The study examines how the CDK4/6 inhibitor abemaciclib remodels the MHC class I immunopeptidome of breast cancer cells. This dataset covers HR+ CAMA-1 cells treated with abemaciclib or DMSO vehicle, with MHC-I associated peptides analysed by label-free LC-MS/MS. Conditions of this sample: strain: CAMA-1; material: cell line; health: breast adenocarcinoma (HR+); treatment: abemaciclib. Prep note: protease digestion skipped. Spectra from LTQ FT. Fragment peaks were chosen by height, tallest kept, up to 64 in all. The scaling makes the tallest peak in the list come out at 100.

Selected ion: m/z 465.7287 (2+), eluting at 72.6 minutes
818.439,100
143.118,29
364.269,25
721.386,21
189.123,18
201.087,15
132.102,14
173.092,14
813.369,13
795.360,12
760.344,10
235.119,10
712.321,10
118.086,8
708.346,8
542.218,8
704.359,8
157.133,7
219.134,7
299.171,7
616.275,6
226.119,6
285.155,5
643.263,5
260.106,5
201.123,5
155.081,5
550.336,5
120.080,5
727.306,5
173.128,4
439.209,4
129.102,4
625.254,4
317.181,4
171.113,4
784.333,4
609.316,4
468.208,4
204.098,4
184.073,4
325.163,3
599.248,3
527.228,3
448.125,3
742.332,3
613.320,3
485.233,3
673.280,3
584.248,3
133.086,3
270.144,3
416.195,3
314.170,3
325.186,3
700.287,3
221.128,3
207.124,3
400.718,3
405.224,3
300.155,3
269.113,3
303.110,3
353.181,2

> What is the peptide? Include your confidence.
GLPHGFCTV (confident, 99%)

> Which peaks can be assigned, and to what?
y(1): 118.086
imm F: 120.080
a(2): 143.118
b(2): 171.113
y(2)-H2O: 201.123
y(2): 219.134
b(4): 405.224
internal-PHGF: 439.209
internal-PHGFC: 542.218
b(6): 609.316
internal-PHGFCT: 643.263
b(7): 712.321
y(7)-H2O: 742.332
y(7): 760.344
b(8)-H2O: 795.360
b(8): 813.369

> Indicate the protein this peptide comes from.
Histone-lysine N-methyltransferase SETD7 (SETD7, Q8WTS6), residues 20 to 28.

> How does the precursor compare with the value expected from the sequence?
The calculated m/z is 465.7287, so the error is -0.1 ppm.

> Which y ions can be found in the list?
y1, y2 and y7.

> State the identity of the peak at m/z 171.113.
The identity of the m/z 171.113 peak is b(2): the first 2 residues (GL), charge 1+.